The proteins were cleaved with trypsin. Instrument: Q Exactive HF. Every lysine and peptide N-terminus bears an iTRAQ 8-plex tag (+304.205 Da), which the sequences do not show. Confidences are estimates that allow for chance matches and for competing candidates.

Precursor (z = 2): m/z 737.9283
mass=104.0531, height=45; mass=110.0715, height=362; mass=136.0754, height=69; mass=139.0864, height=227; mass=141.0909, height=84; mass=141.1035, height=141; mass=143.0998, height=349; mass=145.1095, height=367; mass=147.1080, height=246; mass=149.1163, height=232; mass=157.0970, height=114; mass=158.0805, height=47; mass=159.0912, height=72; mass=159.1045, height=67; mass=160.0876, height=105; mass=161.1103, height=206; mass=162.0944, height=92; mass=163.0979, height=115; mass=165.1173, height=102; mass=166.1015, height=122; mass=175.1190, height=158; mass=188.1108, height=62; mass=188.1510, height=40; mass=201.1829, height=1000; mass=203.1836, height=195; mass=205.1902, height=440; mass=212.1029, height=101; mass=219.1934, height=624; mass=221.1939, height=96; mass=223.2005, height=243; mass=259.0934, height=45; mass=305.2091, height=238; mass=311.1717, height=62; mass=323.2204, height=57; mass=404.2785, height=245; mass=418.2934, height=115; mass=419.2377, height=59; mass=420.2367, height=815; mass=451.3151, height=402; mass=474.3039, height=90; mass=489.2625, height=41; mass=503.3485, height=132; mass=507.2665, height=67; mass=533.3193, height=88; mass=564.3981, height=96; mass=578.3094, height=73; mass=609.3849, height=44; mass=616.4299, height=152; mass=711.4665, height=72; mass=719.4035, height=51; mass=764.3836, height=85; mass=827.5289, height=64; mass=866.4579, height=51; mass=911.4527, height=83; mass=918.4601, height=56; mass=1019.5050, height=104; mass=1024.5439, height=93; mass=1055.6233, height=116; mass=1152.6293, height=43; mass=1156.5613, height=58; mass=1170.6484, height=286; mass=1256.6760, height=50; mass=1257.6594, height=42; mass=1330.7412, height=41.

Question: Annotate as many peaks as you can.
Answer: y1 +K = 451.32 | y3 +GT = 609.38 | y6 +IWF = 1055.62 | b1 +D = 420.24 | b2 +I = 533.32 | b3 +W = 719.40 | b4 +F = 866.46 | b6 +GT = 1024.54 | imm. W = 159.09 | whole tag = 305.21

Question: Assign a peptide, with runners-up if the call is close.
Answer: DIWFGTK (0.90)

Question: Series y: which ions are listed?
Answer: y1, y3 and y6.